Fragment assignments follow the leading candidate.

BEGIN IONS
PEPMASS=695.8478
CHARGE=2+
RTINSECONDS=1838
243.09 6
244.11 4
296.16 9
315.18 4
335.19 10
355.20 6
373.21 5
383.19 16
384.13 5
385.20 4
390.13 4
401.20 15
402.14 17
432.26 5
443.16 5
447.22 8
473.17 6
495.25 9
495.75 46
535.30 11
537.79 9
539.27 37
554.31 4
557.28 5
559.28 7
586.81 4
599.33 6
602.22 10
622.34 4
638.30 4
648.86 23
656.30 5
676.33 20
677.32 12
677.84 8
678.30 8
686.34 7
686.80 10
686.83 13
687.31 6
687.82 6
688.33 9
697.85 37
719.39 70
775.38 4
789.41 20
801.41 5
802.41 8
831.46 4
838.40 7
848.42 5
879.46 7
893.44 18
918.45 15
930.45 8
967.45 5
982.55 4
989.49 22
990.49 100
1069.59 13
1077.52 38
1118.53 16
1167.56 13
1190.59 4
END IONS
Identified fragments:
335.19: y3 +STK
535.30: y5 +TV
622.34: y6 +S
719.39: y7 +P
893.44: y8 +C[+71.0371]
447.22: y8²⁺
990.49: y9 +P
495.75: y9²⁺
1077.52: y10 +S
539.27: y10²⁺
401.20: b4
586.81: y11-H2O²⁺
296.16: b3-H2O
383.19: b4-H2O
373.21: a4
686.83: p-H2O²⁺
656.30: int. PC[+71.0371]PSTV
Matches: {"EALSPC[+71.0371]PSTVSTK": "firm, 99%"}
Modifications: propionamide on C6
Theoretical neutral mass: 1389.6810 Da
Matched intensity: 49%
Cleavages seen: 7 of 12
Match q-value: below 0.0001
Protein: Calmodulin-regulated spectrin-associated protein 2 (CAMSAP2, Q08AD1)

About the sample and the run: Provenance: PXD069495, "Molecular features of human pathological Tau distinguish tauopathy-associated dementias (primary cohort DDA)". The sample material stems from Homo sapiens. The protease here was trypsin. Measured on timsTOF Pro.